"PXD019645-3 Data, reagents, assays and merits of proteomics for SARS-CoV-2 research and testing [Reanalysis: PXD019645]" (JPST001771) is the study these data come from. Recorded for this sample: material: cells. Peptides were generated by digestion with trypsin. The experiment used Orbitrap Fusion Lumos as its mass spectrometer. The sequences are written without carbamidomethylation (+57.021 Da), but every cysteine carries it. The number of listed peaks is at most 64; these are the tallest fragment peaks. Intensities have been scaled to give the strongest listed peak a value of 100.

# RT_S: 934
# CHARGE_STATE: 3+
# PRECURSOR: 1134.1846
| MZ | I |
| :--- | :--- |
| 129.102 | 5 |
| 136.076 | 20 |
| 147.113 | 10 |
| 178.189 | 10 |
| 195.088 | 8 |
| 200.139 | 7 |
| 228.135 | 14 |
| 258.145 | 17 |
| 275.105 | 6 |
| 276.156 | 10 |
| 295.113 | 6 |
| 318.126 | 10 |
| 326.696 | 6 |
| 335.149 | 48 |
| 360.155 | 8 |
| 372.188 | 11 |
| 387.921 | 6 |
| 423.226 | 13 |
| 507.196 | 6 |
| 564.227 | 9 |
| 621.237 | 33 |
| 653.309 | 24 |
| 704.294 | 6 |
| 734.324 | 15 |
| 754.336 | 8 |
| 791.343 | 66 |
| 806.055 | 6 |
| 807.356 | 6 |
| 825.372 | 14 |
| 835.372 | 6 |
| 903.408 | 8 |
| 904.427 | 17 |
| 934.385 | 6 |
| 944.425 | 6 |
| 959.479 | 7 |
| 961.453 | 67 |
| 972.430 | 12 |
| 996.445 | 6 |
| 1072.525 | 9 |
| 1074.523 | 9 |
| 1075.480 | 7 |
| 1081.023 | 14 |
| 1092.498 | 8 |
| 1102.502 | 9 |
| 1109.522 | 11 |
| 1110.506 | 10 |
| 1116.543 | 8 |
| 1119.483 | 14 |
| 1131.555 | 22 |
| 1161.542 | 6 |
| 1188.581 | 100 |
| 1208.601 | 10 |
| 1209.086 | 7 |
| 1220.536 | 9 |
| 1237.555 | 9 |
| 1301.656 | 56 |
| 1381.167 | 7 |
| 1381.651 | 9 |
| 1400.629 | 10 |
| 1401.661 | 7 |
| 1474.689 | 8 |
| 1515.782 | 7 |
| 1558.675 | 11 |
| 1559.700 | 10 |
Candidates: {"GHTELDTAFM(+15.99)YSDGQSETILGGLGLGLGGGDCR": 0.99}
Molecular formula: C142H222N40O53S2 | Precursor error: -0.8 ppm | Intensity explained: 64% | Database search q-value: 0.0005 | Precursor neutral mass: 3399.532 Da | Order taken from the database: G1-H2, T3-T7, Y11-E17, T18-I19, G30-D31, C32-R33
Annotated peaks: 1188.581 is y13, 961.453 is y10, 791.343 is y8, 1301.656 is y14, 335.149 is y2, 621.237 is y6, 1131.555 is y12, 136.076 is imm. Y, 904.427 is y9, 734.324 is y7, 228.135 is int. LGG, 825.372 is b8, 1119.483 is b10, 972.430 is b9, 318.126 is y2-NH3, 1381.651 is b27-H2O^2+, 564.227 is y5, 1220.536 is b23^2+, 1074.523 is y11, 754.336 is b7, 195.088 is b2, 1515.782 is y16, 944.425 is y10-NH3, 507.196 is y4, 934.385 is b17-H2O^2+, 807.356 is b8-H2O